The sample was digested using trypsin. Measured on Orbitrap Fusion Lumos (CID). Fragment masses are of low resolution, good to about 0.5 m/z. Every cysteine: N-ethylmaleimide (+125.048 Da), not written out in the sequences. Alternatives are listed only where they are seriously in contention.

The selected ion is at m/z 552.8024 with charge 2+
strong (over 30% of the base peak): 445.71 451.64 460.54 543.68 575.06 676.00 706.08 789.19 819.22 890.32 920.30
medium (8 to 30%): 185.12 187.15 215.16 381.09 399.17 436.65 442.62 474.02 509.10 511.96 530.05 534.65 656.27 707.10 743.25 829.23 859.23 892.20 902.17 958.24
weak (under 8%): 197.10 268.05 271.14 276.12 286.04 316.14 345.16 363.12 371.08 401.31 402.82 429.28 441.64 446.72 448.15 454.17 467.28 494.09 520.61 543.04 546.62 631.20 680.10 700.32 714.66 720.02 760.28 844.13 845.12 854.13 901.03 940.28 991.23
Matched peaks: 185.12 b2, 268.05 b3-H2O, 286.04 b3, 345.16 y3, 371.08 a4, 381.09 b4-H2O, 399.17 b4, 460.54 y8²⁺, 474.02 y4, 509.10 y9²⁺, 511.96 b5-H2O, 530.05 b5, 543.68 precursor-H2O²⁺, 575.06 y5, 631.20 b6, 706.08 y6, 707.10 y6 iso1, 760.28 b7, 819.22 y7, 859.23 b8, 920.30 y8, 940.28 b9-H2O, 958.24 b9
Potential peptides:
- SPTLMTEVVK (prob. 99%)
PTMs: none
Elemental formula: C48H85N11O16S
Calculated mass: 1103.5896 Da
Bonds covered: 9 of 9
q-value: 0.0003
Measured neutral mass: 1103.590 Da